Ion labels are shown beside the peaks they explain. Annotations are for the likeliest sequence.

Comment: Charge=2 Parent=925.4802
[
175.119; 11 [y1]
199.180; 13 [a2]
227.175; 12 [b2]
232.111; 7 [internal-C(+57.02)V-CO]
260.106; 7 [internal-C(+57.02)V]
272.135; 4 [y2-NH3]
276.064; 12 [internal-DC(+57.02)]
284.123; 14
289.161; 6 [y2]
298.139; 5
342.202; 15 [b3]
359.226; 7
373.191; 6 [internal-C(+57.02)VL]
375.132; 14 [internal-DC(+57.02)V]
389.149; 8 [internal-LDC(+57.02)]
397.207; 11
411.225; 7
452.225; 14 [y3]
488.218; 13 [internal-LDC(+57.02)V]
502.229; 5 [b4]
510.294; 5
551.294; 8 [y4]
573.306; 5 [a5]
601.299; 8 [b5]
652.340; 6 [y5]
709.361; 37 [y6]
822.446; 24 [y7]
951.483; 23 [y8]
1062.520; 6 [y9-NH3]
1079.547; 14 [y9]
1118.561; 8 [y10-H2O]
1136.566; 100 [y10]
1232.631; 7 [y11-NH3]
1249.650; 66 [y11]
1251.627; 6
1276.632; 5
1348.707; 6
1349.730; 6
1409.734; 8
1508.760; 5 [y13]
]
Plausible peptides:
#1 LLDC(+57.02)VLGQEIGTVYNR - 99%
Error: +3.0 ppm | Matched intensity: 85% | Bonds covered: 14 of 15 | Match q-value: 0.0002 | Order taken from the database: none

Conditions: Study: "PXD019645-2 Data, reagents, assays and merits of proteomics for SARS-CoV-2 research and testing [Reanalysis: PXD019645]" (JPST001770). The enzyme used for digestion was trypsin. The peptides were measured on Orbitrap Fusion Lumos.